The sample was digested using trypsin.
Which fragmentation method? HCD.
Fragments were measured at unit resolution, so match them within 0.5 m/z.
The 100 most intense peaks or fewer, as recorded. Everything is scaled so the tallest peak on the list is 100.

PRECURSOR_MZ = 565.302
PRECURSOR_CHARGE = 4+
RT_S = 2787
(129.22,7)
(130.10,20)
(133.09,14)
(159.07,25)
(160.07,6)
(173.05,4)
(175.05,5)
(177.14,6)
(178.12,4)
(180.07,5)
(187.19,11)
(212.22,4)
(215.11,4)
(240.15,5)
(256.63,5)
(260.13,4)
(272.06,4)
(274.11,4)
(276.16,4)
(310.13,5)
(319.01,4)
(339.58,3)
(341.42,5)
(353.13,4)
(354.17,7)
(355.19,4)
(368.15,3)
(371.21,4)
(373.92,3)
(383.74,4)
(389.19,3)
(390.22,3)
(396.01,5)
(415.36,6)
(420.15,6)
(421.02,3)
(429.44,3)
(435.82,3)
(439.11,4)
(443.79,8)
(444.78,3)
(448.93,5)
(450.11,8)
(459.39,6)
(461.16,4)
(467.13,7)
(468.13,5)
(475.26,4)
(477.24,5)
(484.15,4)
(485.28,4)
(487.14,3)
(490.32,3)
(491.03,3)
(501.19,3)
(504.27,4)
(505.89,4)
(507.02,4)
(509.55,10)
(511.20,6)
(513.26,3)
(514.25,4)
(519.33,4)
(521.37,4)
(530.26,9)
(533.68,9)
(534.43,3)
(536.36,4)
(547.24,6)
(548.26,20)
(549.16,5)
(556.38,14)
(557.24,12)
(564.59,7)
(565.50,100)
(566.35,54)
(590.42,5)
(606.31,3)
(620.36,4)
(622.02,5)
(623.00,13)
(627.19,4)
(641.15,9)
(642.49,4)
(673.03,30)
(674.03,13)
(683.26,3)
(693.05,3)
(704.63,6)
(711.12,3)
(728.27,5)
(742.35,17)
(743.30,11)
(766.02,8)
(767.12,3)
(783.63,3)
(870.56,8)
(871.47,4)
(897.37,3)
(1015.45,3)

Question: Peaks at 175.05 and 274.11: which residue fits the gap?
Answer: The residue mass of valine (V) is 99.07, which matches the gap of 99.06.

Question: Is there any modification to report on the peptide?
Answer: Yes, this peptide has cyclisation to pyroglutamate on the N-terminus, carbamidomethylation on C5 and oxidation on M11.

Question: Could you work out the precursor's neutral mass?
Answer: It comes to 2257.179 Da, via (m/z − 1.00728) × 4.

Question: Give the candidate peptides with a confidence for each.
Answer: [Gln->pyro-Glu]-QKNLC[Carbamidomethyl]TWTILM[Oxidation]KPDQKVR
Est. probability: 99%

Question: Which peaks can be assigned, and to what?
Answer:
159.07 → immonium W
175.05 → y1
240.15 → b2
274.11 → y2
354.17 → b3
467.13 → b4
509.55 → y8++
530.26 → y4
627.19 → b5
673.03 → y11++
728.27 → b6
742.35 → y6
766.02 → y12++
870.56 → y7
871.47 → y7 iso1
1015.45 → b8

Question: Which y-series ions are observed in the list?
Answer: y1, y2, y4, y6, y7, y8, y11 and y12.